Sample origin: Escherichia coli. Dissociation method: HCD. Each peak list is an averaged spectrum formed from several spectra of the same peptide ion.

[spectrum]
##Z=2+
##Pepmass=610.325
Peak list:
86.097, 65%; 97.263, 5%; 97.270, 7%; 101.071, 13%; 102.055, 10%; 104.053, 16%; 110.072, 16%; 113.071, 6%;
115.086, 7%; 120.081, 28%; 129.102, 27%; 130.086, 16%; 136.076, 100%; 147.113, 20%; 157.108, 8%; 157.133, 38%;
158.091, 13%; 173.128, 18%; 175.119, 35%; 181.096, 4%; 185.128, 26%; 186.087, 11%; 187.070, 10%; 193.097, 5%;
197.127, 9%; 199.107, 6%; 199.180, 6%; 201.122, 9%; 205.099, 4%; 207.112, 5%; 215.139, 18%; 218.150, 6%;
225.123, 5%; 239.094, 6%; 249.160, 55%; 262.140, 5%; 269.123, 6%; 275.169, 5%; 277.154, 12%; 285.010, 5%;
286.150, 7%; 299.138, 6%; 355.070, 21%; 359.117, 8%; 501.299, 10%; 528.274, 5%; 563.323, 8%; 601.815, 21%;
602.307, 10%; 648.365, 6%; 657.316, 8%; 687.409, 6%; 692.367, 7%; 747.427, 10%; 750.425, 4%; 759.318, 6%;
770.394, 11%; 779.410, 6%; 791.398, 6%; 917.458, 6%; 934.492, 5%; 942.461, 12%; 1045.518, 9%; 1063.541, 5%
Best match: RELEEIFQR [0.99]
Molecular formula: C53H86N16O17
Explained intensity: 32%
Bond coverage: 7 of 8
Order not shown by the fragments: L3-E4
Explained peaks: immonium L/I at 86.097; immonium Q at 101.071; immonium E at 102.055; immonium F at 120.081; y1-H2O at 157.108; y1-NH3 at 158.091; y1 at 175.119; b2-NH3 at 269.123; b2 at 286.150; b4 at 528.274; y4 at 563.323; precursor-NH3^2+ at 601.815; precursor-NH3^2+ iso1 at 602.307; b5 at 657.316; y5 at 692.367; b6 at 770.394; b7 at 917.458; y7 at 934.492; b8 at 1045.518; y8 at 1063.541